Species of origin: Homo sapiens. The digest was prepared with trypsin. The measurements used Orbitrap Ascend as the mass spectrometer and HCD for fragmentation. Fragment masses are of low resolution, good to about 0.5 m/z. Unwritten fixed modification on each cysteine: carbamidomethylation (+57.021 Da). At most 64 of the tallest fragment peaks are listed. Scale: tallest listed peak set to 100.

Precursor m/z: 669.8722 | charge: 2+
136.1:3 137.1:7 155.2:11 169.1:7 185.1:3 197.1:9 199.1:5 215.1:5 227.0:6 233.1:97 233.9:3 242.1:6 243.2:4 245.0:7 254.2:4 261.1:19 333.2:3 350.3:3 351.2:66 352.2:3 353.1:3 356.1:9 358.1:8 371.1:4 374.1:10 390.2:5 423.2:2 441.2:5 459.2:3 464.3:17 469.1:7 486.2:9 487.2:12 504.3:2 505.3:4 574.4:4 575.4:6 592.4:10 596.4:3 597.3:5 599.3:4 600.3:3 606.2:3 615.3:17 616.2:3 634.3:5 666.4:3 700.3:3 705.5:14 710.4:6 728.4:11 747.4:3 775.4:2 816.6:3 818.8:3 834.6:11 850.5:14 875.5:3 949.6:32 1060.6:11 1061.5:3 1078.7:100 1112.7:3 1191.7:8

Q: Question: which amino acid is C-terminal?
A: Lysine, i.e. K.

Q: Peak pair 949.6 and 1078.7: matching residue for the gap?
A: The separation is 129.1, consistent with glutamate (E) at residue mass 129.0.

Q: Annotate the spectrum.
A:
155.2,y1+ +K[Label:13C(6)15N(2)]
254.2,y2+ +V
351.2,y3+ +P
464.3,y4+ +I
592.4,y5+ +Q
705.5,y6+ +L
834.6,y7+ +E
949.6,y8+ +D
1078.7,y9+ +E
1191.7,y10+ +I
596.4,y10++
261.1,b2+ +FI
390.2,b3+ +E
505.3,b4+ +D
634.3,b5+ +E
747.4,b6+ +L
875.5,b7+ +Q
137.1,y1-H2O+
333.2,y3-H2O+
574.4,y5-H2O+
575.4,y5-NH3+
816.6,y7-H2O+
1060.6,y9-H2O+
487.2,b4-H2O+
233.1,a2+
352.2,y3+ M+1

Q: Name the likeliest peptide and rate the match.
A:
#1 FIEDELQIPVK[Label:13C(6)15N(2)]	99%

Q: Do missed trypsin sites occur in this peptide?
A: The peptide contains none.